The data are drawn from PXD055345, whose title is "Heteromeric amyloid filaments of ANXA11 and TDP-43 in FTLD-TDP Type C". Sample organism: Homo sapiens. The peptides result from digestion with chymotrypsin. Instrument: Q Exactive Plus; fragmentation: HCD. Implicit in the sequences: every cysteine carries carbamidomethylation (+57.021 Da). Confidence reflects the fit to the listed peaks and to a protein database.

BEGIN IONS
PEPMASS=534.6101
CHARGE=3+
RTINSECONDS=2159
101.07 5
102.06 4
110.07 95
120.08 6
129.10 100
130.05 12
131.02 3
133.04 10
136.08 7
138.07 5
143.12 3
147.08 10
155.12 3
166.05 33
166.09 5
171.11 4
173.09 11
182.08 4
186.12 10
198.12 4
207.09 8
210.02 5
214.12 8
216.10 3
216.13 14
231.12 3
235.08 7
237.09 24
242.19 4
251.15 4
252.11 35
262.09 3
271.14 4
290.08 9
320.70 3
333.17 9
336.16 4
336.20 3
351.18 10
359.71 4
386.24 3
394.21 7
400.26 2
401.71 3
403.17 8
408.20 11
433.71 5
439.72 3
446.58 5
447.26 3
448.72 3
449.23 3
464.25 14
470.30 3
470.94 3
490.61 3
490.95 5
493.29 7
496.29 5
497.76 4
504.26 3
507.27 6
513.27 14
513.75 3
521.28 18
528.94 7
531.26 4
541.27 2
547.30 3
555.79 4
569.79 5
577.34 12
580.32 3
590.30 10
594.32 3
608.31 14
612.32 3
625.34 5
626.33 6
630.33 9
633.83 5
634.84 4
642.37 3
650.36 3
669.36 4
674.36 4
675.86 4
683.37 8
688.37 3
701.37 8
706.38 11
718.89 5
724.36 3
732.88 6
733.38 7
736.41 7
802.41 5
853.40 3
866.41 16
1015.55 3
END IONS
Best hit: HNVGLSKCEIKVAM[+15.9949]
Probability: 99%
PTMs: oxidation on M14
Monoisotopic mass: 1600.8065 Da
Mass error: +1.2 ppm
Bond coverage: 13 of 13
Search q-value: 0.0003
From protein: Heterogeneous nuclear ribonucleoprotein D0 (HNRNPD, Q14103)
Protein positions: 245-258
Precursor neutral mass: 1600.808 Da
Interpreted peaks: 110.07: imm. H; 252.11: b2; 166.05: y1; 237.09: y2; 521.28: b5; 866.41: y7; 464.25: y4; 216.13: internal-SK; 608.31: b6; 577.34: y5; 173.09: y2-CH4SO; 408.20: b4; 706.38: y6; 590.30: b6-H2O; 133.04: imm. C(cam); 186.12: internal-NV-CO; 351.18: b3; 290.08: internal-CE; 333.17: b3-H2O; 214.12: internal-NV; 403.17: internal-CEI; 683.37: b12++; 235.08: b2-NH3; 736.41: b7; 528.94: precursor-NH3+++; 733.38: y13++ iso1; 493.29: a5; 732.88: y13++; 626.33: y11++; 569.79: b10++; 633.83: b11++; 433.71: y7++; 718.89: b13++; 497.76: y8++; 102.06: imm. E; 171.11: internal-GL; 271.14: internal-NVG; 531.26: internal-KCEI; 198.12: internal-SK-H2O; 359.71: b7-H2O++; 675.86: y12++; 242.19: internal-IK; 674.36: b12-H2O++; 336.16: y3; 594.32: y11-CH4SO++; 688.37: y6-H2O; 262.09: internal-CE-CO; 439.72: b8-H2O++; 724.36: y13-NH3++; 504.26: b5-NH3; 386.24: internal-GLSK; 143.12: internal-GL-CO; 580.32: a6; 470.30: internal-EIKV; 448.72: b8++; 401.71: y7-CH4SO++; 541.27: y9++; 400.26: y4-CH4SO